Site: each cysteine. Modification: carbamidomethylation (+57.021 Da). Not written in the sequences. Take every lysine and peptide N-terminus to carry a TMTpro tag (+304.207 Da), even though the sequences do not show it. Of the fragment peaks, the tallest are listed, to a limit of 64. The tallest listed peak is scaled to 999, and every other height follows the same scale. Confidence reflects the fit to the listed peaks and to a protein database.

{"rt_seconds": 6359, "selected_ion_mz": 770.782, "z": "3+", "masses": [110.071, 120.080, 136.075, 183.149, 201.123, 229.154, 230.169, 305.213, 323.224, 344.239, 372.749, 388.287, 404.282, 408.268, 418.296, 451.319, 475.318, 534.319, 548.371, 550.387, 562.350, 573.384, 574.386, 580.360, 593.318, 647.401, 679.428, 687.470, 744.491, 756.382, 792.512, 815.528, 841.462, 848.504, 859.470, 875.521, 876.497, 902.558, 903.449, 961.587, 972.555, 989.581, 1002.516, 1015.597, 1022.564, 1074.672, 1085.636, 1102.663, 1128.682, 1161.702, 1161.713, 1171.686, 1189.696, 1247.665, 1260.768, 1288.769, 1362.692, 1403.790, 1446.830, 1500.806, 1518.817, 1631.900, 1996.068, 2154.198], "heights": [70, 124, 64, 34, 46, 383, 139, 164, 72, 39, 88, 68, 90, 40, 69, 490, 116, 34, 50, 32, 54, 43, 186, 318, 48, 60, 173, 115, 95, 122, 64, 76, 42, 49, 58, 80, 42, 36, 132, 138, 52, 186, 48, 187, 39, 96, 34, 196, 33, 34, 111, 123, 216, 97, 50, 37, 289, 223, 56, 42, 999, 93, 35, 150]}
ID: RWQTLLSVDDLVEK
Conf.: 99%
Not ruled out: -
Calculated monoisotopic mass: 2309.3240 Da; Explained intensity: 53%; Bonds covered: 10 of 13; Protein: N-acetylglucosamine-6-sulfatase (Gns, Q8BFR4); Observed mass: 2309.324 Da; Order not shown by the fragments: R1-T4
Identified fragments: b10 (1518.817); y1 (451.319); y2 (580.360); b9 (1403.790); b7 (1189.696); b6 (1102.663); b5 (989.581); y3 (679.428); cleaved tag (305.213); a5 (961.587); b7-H2O (1171.686); a6 (1074.672); b11 (1631.900); y4 (792.512); b4-NH3 (859.470); y2-H2O (562.350); b5-NH3 (972.555); a8 (1260.768); a4 (848.504); int(LS) (201.123); b4 (876.497); b10-H2O (1500.806); y6 (1022.564); b8 (1288.769); a7 (1161.702); b6-NH3 (1085.636)

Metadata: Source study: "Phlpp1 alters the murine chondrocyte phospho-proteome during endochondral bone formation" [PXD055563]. Sample source (organism): Mus musculus. The sample: material: chondrocytes; extract: total protein (unenriched); fraction: 01. Enzyme: trypsin. Instrument = Orbitrap Fusion Lumos.